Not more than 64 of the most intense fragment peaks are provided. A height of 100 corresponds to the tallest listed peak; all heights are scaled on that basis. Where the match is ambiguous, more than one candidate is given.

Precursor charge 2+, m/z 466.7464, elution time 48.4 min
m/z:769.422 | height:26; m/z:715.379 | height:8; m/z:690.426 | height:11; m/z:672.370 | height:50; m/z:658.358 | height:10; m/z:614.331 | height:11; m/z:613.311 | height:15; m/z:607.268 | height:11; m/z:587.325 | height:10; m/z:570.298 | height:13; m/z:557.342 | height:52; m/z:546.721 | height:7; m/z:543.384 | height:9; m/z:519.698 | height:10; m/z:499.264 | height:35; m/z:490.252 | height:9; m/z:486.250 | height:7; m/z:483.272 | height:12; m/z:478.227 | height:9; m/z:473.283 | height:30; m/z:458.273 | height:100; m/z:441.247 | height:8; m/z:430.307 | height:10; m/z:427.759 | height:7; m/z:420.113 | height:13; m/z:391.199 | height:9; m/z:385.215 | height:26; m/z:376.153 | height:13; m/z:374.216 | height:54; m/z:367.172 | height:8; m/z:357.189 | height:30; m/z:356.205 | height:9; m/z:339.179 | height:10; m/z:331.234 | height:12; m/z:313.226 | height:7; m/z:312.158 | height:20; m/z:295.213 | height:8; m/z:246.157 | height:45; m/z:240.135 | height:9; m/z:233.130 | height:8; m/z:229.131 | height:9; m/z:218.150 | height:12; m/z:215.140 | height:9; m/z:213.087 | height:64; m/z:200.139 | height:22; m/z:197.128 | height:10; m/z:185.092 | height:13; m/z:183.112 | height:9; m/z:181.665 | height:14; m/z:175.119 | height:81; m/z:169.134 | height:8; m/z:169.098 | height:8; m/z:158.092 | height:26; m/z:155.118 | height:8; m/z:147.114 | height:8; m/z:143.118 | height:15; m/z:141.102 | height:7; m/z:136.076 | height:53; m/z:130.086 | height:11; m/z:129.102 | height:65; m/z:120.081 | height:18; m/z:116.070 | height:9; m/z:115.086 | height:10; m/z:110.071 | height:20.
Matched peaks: y1 at 175.119; y4 at 458.273; y5 at 557.342; y6 at 672.370; y7 at 769.422; y7++ at 385.215; b3 at 376.153; y1-NH3 at 158.092; y4-NH3 at 441.247; a2 at 233.130; int PDV at 312.158; imm Y at 136.076
Peptide: YPDVPVSR, confident
PTMs: none
Precursor error: +2.1 ppm
Explained intensity: 37%
Cleavages seen: 5 of 7
Species: Mycobacterium tuberculosis
Measured neutral mass: 931.478 Da

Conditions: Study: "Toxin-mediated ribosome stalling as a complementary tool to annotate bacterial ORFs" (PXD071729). The sample derives from Mycobacterium tuberculosis H37Rv. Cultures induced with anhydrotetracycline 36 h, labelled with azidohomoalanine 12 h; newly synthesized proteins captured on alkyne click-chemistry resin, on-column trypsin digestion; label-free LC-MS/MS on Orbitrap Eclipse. Protein digestion was performed with trypsin. Instrument of acquisition: Orbitrap Eclipse.